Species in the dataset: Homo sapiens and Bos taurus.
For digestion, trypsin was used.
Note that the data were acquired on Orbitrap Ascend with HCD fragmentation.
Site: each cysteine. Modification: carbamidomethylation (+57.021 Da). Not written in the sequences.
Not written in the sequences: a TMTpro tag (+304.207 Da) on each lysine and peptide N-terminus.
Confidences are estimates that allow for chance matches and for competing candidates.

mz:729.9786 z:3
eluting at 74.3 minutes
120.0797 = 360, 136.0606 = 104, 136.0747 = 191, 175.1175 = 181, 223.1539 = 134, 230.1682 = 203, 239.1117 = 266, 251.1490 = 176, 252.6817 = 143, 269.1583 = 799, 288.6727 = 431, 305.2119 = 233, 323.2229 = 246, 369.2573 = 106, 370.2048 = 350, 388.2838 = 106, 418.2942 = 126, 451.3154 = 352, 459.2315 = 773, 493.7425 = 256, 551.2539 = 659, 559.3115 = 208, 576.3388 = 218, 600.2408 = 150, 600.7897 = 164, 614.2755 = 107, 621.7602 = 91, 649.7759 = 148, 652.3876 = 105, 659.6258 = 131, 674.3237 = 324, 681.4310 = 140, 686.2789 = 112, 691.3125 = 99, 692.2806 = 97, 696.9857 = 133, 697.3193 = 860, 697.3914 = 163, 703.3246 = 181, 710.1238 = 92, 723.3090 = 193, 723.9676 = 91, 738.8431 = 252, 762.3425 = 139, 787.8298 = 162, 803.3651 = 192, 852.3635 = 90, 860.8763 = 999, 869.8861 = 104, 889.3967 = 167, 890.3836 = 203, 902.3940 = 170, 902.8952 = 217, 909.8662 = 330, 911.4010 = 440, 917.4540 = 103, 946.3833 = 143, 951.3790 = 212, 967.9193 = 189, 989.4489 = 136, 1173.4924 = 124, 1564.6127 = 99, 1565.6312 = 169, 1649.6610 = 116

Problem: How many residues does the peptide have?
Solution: Peptide length = 15 residues.

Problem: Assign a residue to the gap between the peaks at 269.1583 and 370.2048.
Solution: The interval measures 101.0465 and matches threonine (T), residue mass 101.0477.

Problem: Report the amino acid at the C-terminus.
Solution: It is leucine or isoleucine (L/I).

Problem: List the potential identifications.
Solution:
1. RDPEDS[+79.9663]DVFEEDTHL 0.99

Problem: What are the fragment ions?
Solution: 269.16: y2; 370.20: y3; 614.28: y5; 890.38: y7; 989.45: y8; 576.34: b2; 288.67: b2²⁺; 917.45: b5; 459.23: b5²⁺; 600.24: b7²⁺; 649.78: b8²⁺; 723.31: b9²⁺; 787.83: b10²⁺; 909.87: b12²⁺; 251.15: y2-H2O; 1173.49: y10-H3PO4; 559.31: b2-NH3; 493.74: b6-H3PO4²⁺; 551.25: b7-H3PO4²⁺; 600.79: b8-H3PO4²⁺; 674.32: b9-H3PO4²⁺; 738.84: b10-H3PO4²⁺; 803.37: b11-H3PO4²⁺; 860.88: b12-H3PO4²⁺; 911.40: b13-H3PO4²⁺; 951.38: b13-H2O²⁺; 697.32: precursor-H3PO4³⁺; 723.97: precursor-H2O³⁺; 239.11: internal TH; 120.08: F immonium; 305.21: cleaved tag